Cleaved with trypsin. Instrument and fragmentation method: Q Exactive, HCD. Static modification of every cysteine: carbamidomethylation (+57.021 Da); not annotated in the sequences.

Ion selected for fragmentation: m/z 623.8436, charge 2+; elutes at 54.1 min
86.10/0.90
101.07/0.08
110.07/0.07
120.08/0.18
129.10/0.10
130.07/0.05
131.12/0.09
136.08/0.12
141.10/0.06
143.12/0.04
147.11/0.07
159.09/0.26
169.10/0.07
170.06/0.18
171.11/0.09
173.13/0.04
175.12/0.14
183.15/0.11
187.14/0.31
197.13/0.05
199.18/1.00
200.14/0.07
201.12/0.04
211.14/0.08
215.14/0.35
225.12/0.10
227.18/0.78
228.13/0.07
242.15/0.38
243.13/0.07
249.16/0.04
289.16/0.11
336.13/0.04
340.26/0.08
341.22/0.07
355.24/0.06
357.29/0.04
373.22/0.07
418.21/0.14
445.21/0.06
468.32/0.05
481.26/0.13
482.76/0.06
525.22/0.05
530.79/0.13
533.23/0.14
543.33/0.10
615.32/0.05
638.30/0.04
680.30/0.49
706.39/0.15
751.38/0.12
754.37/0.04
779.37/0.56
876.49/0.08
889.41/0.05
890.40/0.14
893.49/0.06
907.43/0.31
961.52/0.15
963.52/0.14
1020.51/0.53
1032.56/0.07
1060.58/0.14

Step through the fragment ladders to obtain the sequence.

Precursor m/z 623.8436, charge 2+, neutral mass 1245.673 Da.

Starting from water plus a proton (19.018), the y series reads from the C-terminus:
y1 175.12: +156.10 = R
y2 289.16: +114.04 = N
y3 418.21: +129.05 = E
y4 533.23: +115.02 = D
y5 680.30: +147.07 = F
y6 779.37: +99.07 = V
y7 907.43: +128.06 = Q
y8 1020.51: +113.08 = L/I
Subtracting the last y ion from MH+: 226.17 = tentatively L/I + L/I

b-ion series, N-terminus onward, starting at 1.007 (a proton):
b2 227.18: +226.17 = tentatively L/I + L/I
b3 340.26: +113.08 = L/I
b4 468.32: +128.06 = Q

These steps get as far as (226.17 Da)LQVFDENR, leaving the gaps open. Mass does not tell L from I, so L stands for either.

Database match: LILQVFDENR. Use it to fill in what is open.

226.17: LI, 226.168 by calculation
The peptide's calculated mass is 1245.672 Da.

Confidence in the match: secure, 99%
Peaks accounted for: 175.12: y1; 289.16: y2; 418.21: y3; 533.23: y4; 680.30: y5; 779.37: y6; 907.43: y7; 1020.51: y8; 227.18: b2; 340.26: b3; 468.32: b4; 889.41: y7-H2O; 890.40: y7-NH3; 445.21: y7-H2O++; 199.18: a2; 200.14: int. QV-CO; 228.13: int. QV; 242.15: int. LQ; 341.22: int. LQV; 86.10: immonium L/I; 101.07: immonium Q; 120.08: immonium F
Probable co-eluting peptide: WPSGLYGLPTR/2 at m/z 623.83, with 373.22: y3; 543.33: y5; 706.39: y6; 876.49: y8; 963.52: y9; 1060.58: y10